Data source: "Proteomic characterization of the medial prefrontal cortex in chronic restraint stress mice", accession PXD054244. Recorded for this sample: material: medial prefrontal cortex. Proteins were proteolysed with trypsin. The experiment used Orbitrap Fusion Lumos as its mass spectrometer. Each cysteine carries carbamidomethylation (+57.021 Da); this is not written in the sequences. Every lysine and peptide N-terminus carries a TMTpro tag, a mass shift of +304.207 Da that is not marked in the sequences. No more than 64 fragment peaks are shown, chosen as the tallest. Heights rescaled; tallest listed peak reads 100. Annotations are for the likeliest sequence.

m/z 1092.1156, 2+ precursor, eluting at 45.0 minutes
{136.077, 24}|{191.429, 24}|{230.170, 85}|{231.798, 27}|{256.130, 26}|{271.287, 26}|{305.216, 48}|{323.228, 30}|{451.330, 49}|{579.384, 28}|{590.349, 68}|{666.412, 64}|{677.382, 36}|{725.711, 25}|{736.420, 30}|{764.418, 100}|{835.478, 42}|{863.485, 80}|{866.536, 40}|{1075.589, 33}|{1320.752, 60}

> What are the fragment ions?
y1 at 451.33; y2 at 579.38; y3 at 666.41; y5 at 866.54; y9 at 1320.75; b3 at 590.35; b4 at 677.38; b5 at 764.42; b6 at 863.49; b8 at 1075.59; a5 at 736.42; cleaved tag at 305.22

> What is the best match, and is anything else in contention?
GIDSSVPDIESLSQK
How sure: near certain

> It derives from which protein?
Remodeling and spacing factor 1 (Rsf1, E9PWW9), residues 516 to 530.

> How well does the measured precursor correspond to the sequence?
That is an error of +8.6 ppm, since the calculated m/z is 1092.1062.

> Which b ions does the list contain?
b3, b4, b5, b6 and b8.

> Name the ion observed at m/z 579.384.
The peak at m/z 579.384 is y2: the last 2 residues (QK), charge 1+.